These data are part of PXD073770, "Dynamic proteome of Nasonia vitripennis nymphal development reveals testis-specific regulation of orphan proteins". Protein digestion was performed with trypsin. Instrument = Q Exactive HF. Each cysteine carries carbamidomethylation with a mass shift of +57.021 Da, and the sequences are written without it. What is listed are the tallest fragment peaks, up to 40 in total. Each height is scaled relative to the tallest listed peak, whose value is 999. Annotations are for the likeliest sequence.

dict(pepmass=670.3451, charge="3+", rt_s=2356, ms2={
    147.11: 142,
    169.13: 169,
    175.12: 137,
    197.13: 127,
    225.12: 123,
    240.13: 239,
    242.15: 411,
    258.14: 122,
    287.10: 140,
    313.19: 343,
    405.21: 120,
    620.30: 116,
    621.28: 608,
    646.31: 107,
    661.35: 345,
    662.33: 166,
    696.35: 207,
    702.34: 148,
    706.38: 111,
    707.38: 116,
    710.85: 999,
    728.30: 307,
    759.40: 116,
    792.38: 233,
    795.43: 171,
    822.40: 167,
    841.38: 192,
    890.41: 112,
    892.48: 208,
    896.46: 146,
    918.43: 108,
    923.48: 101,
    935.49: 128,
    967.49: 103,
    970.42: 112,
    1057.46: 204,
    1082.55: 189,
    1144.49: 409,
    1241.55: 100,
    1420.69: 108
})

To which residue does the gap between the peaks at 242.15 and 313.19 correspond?
The residue matching the gap of 71.04 is alanine (A), residue mass 71.04.

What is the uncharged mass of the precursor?
It is 2008.013 Da, since (m/z − 1.00728) × 3 gives that value.

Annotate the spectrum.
[(147.11, "y1 +K"), (646.31, "y5"), (759.40, "y6 +I"), (896.46, "y7 +H"), (967.49, "y8 +A"), (662.33, "y12^2"), (1420.69, "y13 +P"), (710.85, "y13^2"), (792.38, "y14^2 +Y"), (242.15, "b2 +LQ"), (313.19, "b3 +A"), (258.14, "y2-NH3"), (702.34, "y13-NH3^2"), (225.12, "b2-NH3")]

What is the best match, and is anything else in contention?
LQALYPGNNAAHIDQQQK, 99%
Probably mixed in: VPSSELTEYCR, charge 2, m/z 670.81; its peaks: y1 175.12, b2 197.13, y5 728.30, y6 841.38, y7 970.42, y8 1057.46, y9 1144.49